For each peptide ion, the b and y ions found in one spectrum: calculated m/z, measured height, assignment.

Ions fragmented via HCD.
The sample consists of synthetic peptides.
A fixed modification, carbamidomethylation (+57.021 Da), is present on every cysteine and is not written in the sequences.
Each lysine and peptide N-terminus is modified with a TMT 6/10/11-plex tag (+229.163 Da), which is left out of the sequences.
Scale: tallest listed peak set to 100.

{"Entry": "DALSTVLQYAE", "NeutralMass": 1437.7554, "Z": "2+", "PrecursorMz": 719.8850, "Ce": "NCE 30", "mass": [148.060, 219.098, 345.197, 382.161, 416.234, 510.219, 529.318, 616.350, 623.304, 717.398, 816.466, 929.551, 1057.609, 1220.672], "relInt": [14, 24, 3, 23, 2, 5, 20, 9, 2, 35, 100, 54, 61, 4], "label": ["y1", "y2", "b1", "y3", "b2", "y4", "b3", "b4", "y5", "b5", "b6", "b7", "b8", "b9"]}

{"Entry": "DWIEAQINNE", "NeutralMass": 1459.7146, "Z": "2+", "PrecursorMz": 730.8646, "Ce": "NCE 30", "mass": [262.103, 345.197, 376.146, 531.276, 644.361, 773.403, 844.440, 972.499, 1085.583, 1199.626], "relInt": [24, 12, 21, 11, 36, 60, 38, 100, 28, 15], "label": ["y2", "b1", "y3", "b2", "b3", "b4", "b5", "b6", "b7", "b8"]}

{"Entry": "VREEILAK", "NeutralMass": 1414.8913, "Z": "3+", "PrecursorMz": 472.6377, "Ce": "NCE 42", "mass": [243.174, 307.695, 329.239, 372.216, 376.276, 428.758, 447.313, 485.300, 520.819, 560.397, 614.382, 673.481, 743.425, 802.524, 856.509, 931.566, 969.593, 1040.630], "relInt": [11, 16, 11, 72, 78, 14, 100, 16, 5, 45, 5, 10, 20, 3, 11, 2, 6, 5], "label": ["b2(2+)", "b3(2+)", "b1", "b4(2+)", "y1", "b5(2+)", "y2", "b6(2+)", "b7(2+)", "y3", "b3", "y4", "b4", "y5", "b5", "y6", "b6", "b7"]}

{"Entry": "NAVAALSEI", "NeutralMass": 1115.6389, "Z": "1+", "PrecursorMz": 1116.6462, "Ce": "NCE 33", "mass": [344.213, 415.250, 514.319, 585.356, 656.393, 769.477, 856.509, 985.552], "relInt": [22, 58, 81, 82, 100, 54, 24, 16], "label": ["b1", "b2", "b3", "b4", "b5", "b6", "b7", "b8"]}

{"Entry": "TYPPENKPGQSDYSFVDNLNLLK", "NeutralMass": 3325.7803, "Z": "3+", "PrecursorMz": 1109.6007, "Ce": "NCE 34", "mass": [331.218, 376.276, 489.360, 494.281, 591.334, 602.444, 644.869, 716.487, 721.906, 785.935, 817.429, 829.451, 829.571, 886.965, 931.472, 943.614, 968.496, 1012.012, 1058.641, 1085.547, 1135.081, 1157.709, 1192.594, 1249.616, 1288.730, 1304.778, 1306.158, 1363.179, 1368.734, 1391.810, 1417.260, 1419.721, 1498.792, 1554.873], "relInt": [56, 65, 37, 100, 7, 20, 50, 30, 5, 13, 15, 5, 6, 59, 8, 36, 16, 12, 24, 11, 14, 9, 24, 8, 13, 6, 5, 9, 7, 10, 34, 4, 5, 12], "label": ["b1", "y1", "y2", "b2", "b3", "y3", "b7(2+)", "y4", "b9(2+)", "b10(2+)", "b5", "b11(2+)", "y5", "b12(2+)", "b6", "y6", "b13(2+)", "b14(2+)", "y7", "b15(2+)", "b16(2+)", "y8", "b17(2+)", "b18(2+)", "b7", "y9", "b19(2+)", "b20(2+)", "y20(2+)", "y10", "y21(2+)", "b21(2+)", "y22(2+)", "y11"]}

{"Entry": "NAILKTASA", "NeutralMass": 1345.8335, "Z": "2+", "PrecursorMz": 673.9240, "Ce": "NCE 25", "mass": [344.213, 415.250, 499.842, 528.334, 550.366, 585.884, 629.400, 641.418, 706.430, 819.514, 932.598, 1003.635], "relInt": [26, 23, 37, 26, 36, 100, 72, 15, 15, 19, 10, 10], "label": ["b1", "b2", "b5(2+)", "b3", "b6(2+)", "b7(2+)", "b8(2+)", "b4", "y5", "y6", "y7", "y8"]}

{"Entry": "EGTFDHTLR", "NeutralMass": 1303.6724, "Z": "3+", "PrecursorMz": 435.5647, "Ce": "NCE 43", "mass": [175.119, 263.658, 288.203, 321.172, 359.213, 389.251, 416.234, 517.282, 526.310, 641.337, 664.350, 779.377, 788.405], "relInt": [100, 15, 34, 2, 49, 81, 74, 62, 42, 11, 6, 19, 2], "label": ["y1", "y4(2+)", "y2", "y5(2+)", "b1", "y3", "b2", "b3", "y4", "y5", "b4", "b5", "y6"]}

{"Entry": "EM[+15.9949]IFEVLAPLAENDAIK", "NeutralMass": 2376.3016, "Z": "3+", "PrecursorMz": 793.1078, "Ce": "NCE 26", "mass": [376.276, 489.360, 560.397, 600.345, 619.332, 635.864, 675.424, 766.401, 789.467, 895.443, 918.509, 989.547, 994.512, 1102.631, 1107.596, 1178.633, 1199.683, 1270.720, 1388.770], "relInt": [52, 27, 22, 83, 5, 18, 15, 2, 22, 30, 27, 18, 52, 5, 30, 100, 62, 8, 2], "label": ["y1", "y2", "y3", "y9(2+)", "b3", "y10(2+)", "y4", "b4", "y5", "b5", "y6", "y7", "b6", "y8", "b7", "b8", "y9", "y10", "b10"]}

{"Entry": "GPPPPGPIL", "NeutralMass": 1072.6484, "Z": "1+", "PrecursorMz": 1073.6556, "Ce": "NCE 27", "mass": [287.192, 384.244, 481.297, 496.313, 578.350, 593.366, 690.419, 732.424, 787.471, 829.477, 942.561], "relInt": [4, 14, 8, 3, 3, 30, 43, 17, 100, 1, 19], "label": ["b1", "b2", "b3", "y5", "b4", "y6", "y7", "b6", "y8", "b7", "b8"]}